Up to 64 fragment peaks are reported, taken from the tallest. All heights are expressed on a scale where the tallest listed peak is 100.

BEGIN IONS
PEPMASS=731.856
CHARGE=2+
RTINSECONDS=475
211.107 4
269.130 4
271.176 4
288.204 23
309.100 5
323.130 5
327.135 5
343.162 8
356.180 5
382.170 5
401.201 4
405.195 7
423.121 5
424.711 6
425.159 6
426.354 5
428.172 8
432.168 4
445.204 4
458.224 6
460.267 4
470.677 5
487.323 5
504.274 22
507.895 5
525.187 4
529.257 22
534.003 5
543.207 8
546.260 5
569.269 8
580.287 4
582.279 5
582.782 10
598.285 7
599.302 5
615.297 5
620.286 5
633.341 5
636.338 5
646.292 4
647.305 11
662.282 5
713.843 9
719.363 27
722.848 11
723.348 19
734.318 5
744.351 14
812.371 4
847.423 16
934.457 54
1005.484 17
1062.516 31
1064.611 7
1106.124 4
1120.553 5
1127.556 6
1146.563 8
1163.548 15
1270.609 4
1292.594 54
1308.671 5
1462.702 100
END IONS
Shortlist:
* AVETGASQSQTDLR - near certain
PTMs: none | Calculated monoisotopic mass: 1461.7059 Da | Bonds covered: 9 of 13 | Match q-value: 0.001 | Residues whose order the peaks leave open: A1-V2, S9-Q10, T11-D12, L13-R14
Ion assignments: 288.204 (y(2)); 504.274 (y(4)); 719.363 (y(6)); 847.423 (y(7)); 934.457 (y(8)); 1005.484 (y(9)); 1062.516 (y(10)); 1163.548 (y(11)); 582.279 (y(11) 2+); 1292.594 (y(12)); 401.201 (b(4)); 458.224 (b(5)); 529.257 (b(6)); 744.351 (b(8)); 271.176 (y(2)-NH3); 615.297 (y(5)-NH3); 598.285 (b(7)-H2O); 1270.609 (b(13)-H2O); 722.848 (precursor-H2O 2+); 723.348 (precursor-NH3 2+); 1462.702 (precursor); 432.168 (internal SQTD); 445.204 (internal QSQT)

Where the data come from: The sample derives from Halobacterium salinarum NRC-1. Experimental condition: strain: NRC-1; material: cell envelope extract; extract: cell envelope proteins, tryptic digest. The proteins had been digested by trypsin. Measurements were performed with maXis as the instrument.